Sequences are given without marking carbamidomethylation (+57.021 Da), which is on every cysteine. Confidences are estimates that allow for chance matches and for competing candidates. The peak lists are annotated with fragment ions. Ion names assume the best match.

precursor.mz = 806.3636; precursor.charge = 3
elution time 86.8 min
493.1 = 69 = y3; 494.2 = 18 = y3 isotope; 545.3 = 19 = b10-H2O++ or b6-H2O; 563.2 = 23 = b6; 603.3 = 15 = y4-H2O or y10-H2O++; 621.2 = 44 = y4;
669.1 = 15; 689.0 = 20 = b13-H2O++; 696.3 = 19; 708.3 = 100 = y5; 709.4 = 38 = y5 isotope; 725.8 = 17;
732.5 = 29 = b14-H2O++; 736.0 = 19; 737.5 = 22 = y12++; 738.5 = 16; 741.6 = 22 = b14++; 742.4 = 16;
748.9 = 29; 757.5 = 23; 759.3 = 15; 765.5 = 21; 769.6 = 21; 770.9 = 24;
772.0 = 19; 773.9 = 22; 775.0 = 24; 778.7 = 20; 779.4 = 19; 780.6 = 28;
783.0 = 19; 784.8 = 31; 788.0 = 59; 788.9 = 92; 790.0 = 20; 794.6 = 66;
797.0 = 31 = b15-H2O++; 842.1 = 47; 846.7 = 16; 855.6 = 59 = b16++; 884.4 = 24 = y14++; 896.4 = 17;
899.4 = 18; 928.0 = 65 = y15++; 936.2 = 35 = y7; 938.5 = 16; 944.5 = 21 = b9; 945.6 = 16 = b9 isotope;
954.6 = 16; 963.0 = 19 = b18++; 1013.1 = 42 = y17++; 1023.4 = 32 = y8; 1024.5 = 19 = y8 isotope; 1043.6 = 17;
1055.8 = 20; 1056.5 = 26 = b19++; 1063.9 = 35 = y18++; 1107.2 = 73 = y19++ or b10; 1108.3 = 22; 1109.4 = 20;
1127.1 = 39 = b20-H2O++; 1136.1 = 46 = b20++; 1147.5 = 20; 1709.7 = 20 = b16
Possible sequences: {"GFSTGLSYMYSSLSEVSQWCK": "confident"}
Modifications: only the fixed ones
Elemental formula: C107H157N25O35S2
Precursor error: -1.1 ppm
Matched intensity: 54%

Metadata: The peptides result from digestion with trypsin. The data were collected using CID fragmentation. Fragment m/z values are accurate only to about 0.5.